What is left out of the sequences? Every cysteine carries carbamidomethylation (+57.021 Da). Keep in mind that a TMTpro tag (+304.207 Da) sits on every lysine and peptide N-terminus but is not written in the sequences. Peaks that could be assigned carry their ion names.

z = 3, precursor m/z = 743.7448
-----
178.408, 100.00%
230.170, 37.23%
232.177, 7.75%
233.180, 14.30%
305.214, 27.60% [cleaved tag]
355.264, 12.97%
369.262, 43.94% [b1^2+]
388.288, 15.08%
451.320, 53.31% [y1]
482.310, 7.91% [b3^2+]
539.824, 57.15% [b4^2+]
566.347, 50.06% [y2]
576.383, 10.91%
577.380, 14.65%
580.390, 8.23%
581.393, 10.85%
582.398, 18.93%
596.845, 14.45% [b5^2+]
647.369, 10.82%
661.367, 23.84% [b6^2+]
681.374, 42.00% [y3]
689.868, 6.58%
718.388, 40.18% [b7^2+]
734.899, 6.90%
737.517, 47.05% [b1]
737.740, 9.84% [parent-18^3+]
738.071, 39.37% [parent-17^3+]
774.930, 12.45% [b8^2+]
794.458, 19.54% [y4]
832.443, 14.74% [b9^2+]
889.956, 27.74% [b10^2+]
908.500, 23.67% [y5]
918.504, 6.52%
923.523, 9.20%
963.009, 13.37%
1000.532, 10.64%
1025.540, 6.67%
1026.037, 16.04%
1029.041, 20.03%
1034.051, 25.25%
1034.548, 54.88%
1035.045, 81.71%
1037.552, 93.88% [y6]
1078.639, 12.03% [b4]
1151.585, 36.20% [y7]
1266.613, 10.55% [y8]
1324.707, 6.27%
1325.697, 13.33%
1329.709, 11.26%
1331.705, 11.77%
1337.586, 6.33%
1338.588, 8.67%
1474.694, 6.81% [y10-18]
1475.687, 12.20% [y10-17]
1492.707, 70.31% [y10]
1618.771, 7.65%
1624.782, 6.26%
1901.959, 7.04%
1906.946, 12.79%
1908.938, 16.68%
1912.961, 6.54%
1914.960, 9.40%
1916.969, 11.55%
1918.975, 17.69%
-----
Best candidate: KPEDNENLDDK
How sure: 0.99
Mods: only the fixed ones
Chemical formula: C77[13C]21H160N18[15N]6O33
Monoisotopic mass: 2228.2106 Da
Mass error: +0.9 ppm
Matched intensity: 54%
Bond coverage: 9 of 10
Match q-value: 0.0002
From protein: AT-rich interactive domain-containing protein 4B (ARID4B, Q4LE39)
Protein's organism: Homo sapiens
Precursor neutral mass: 2228.213 Da
Stretches of unproven order: P2-E3

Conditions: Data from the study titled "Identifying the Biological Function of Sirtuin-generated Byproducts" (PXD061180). Taxon: Homo sapiens. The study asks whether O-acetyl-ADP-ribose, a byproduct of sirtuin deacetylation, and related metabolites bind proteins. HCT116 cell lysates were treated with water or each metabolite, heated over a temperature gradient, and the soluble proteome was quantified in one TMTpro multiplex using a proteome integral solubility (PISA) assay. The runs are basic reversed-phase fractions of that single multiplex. The sample: strain: HCT116; material: cell lysate; extract: soluble fraction after 48-58 °C heat gradient; multiplexed treatments: water control, O-acetyl-ADP-ribose, ADP-ribose, nicotinamide, NAD, AMP (1 mM each). Digestion protease: trypsin. The fragmentation method was HCD, and the measurements were made on Orbitrap Fusion Lumos.